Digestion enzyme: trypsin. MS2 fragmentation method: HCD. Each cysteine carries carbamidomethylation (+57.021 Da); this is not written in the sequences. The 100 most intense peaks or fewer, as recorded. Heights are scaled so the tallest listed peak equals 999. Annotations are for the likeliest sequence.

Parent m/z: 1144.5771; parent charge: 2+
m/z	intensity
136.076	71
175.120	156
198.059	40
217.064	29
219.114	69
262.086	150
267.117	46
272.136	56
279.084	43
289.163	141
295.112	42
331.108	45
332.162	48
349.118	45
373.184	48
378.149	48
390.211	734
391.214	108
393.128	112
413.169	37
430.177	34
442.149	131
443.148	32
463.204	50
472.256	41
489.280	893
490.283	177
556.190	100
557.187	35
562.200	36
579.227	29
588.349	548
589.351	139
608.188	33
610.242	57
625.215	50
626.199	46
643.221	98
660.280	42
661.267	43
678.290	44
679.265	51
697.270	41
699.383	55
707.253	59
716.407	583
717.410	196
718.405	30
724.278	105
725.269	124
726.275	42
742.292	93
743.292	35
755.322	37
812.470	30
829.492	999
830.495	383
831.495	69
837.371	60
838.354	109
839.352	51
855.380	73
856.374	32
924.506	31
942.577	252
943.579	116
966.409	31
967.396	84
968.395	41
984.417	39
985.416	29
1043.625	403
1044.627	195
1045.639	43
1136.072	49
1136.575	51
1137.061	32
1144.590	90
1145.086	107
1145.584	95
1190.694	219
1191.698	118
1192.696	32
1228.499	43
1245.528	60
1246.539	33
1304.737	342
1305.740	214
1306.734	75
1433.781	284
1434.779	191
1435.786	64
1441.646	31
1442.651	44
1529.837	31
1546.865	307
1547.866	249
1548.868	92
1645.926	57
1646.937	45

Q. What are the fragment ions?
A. y1 +R 175.120, y2 +N 289.163, y3 +T 390.211, y4 +V 489.280, y5 +V 588.349, y6 +Q 716.407, y7 +L 829.492, y8 +I 942.577, y9 +T 1043.625, y10 +F 1190.694, y11 +N 1304.737, y12 +E 1433.781, y13 +L 1546.865, y14 +V 1645.926, b2 +YM 295.112, b3 +M(ox) 442.149, b4 +N 556.190, b5 +S 643.221, b6 +V 742.292, b7 +L 855.380, b8 +E 984.417, b10 +NF 1245.528, y2-NH3 272.136, y3-NH3 373.184, y4-NH3 472.256, y6-NH3 699.383, y7-NH3 812.470, y13-NH3 1529.837, b3-CH4SO 378.149, b5-CH4SO 579.227, b5-H2O 625.215, b5-NH3 626.199, b6-CH4SO 678.290, b6-H2O 724.278, b6-NH3 725.269, b7-H2O 837.371, b7-NH3 838.354, b8-H2O 966.409, b8-NH3 967.396, b10-NH3 1228.499, b12-H2O 1441.646, b12-NH3 1442.651, a2 267.117, p-NH3^2+ 1136.072, int. M(ox)N 262.086, int. MM(ox) 279.084, int. M(ox)NS-H2O 331.108, int. M(ox)NS 349.118, int. MM(ox)N 393.128, imm(Y) 136.076, y3 M+1 391.214, b3 M+1 443.148, y4 M+1 490.283, y5 M+1 589.351, y6 M+1 717.410, b6-NH3 M+1 726.275, b6 M+1 743.292, y7 M+1 830.495, y7 M+2 831.495, b7-NH3 M+1 839.352, y8 M+1 943.579, b8-NH3 M+1 968.395, b8 M+1 985.416, y9 M+1 1044.627, y9 M+2 1045.639, p-NH3^2+ M+1 1136.575, y10 M+1 1191.698, y10 M+2 1192.696, b10 M+1 1246.539, y11 M+1 1305.740, y11 M+2 1306.734, y12 M+1 1434.779, y12 M+2 1435.786, y13 M+1 1547.866, y13 M+2 1548.868, y14 M+1 1646.937

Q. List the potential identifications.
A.
- YMM(ox)NSVLENFTILQVVTNR, probability 98%

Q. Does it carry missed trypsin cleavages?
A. Missed cleavages: none.

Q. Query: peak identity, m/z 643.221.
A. The peak at m/z 643.221 belongs to b5, i.e. the first 5 residues (YMMNS), charge 1+.